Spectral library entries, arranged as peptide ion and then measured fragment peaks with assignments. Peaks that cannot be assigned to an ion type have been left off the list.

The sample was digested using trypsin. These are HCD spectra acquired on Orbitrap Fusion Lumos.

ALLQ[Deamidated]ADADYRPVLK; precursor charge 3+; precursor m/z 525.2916
129.103 ; intensité 0.11 y1-18 / 130.087 ; intensité 0.09 y1-17 / 136.076 ; intensité 0.12 immonium Y / 147.113 ; intensité 0.19 y1 / 157.134 ; intensité 1.00 a2 / 185.129 ; intensité 0.38 b2 / 199.181 ; intensité 0.11 int(LL-28) / 215.140 ; intensité 0.27 int(LQ[Deamidated]-28) / 227.176 ; intensité 0.05 int(LL) / 243.135 ; intensité 0.28 int(LQ[Deamidated])
251.104 ; intensité 0.31 int(DY-28) / 260.198 ; intensité 0.10 y2 / 279.099 ; intensité 0.12 int(DY) / 298.214 ; intensité 0.06 b3 / 314.172 ; intensité 0.05 int(LQ[Deamidated]A) / 373.137 ; intensité 0.03 int(ADAD) / 388.246 ; intensité 0.17 y6^2 / 429.200 ; intensité 0.04 int(LQ[Deamidated]AD) / 456.320 ; intensité 0.06 y4 / 481.279 ; intensité 0.11 y8^2
538.793 ; intensité 0.10 y9^2 / 574.311 ; intensité 0.47 y10^2 / 612.421 ; intensité 0.04 y5 / 629.827 ; intensité 0.19 y11-18^2 / 638.833 ; intensité 0.61 y11^2 / 695.375 ; intensité 0.80 y12^2 / 775.486 ; intensité 0.15 y6 / 890.512 ; intensité 0.09 y7 / 961.549 ; intensité 0.08 y8 / 1076.577 ; intensité 0.09 y9
1147.613 ; intensité 0.15 y10
Confidence in the match: very strong, 99%

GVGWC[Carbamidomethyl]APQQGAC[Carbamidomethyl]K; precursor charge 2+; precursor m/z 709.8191
101.071 ; intensité 0.09 immonium Q / 129.102 ; intensité 0.48 a2 / 130.086 ; intensité 0.08 y1-17 / 133.043 ; intensité 0.13 immonium C(cam) / 147.113 ; intensité 0.17 y1 / 157.097 ; intensité 0.07 b2 / 159.092 ; intensité 0.42 immonium W / 204.080 ; intensité 0.06 int(C[Carbamidomethyl]A-28) / 214.119 ; intensité 0.09 b3 / 216.113 ; intensité 0.27 int(GW-28)
232.075 ; intensité 0.06 int(C[Carbamidomethyl]A) / 244.108 ; intensité 0.24 int(GW) / 307.144 ; intensité 0.14 y2 / 354.178 ; intensité 0.09 int(PQQ) / 372.203 ; intensité 0.19 a4 / 394.690 ; intensité 0.07 y7^2 / 400.199 ; intensité 0.08 b4 / 404.139 ; intensité 0.11 int(GWC[Carbamidomethyl]) / 435.203 ; intensité 0.17 y4 / 563.261 ; intensité 0.10 y5
603.269 ; intensité 0.07 y10^2 / 631.266 ; intensité 0.06 b6 / 788.372 ; intensité 1.00 y7 / 859.409 ; intensité 0.47 y8 / 1002.418 ; intensité 0.06 y9-17 / 1019.441 ; intensité 0.41 y9
Confidence in the match: very strong, 99%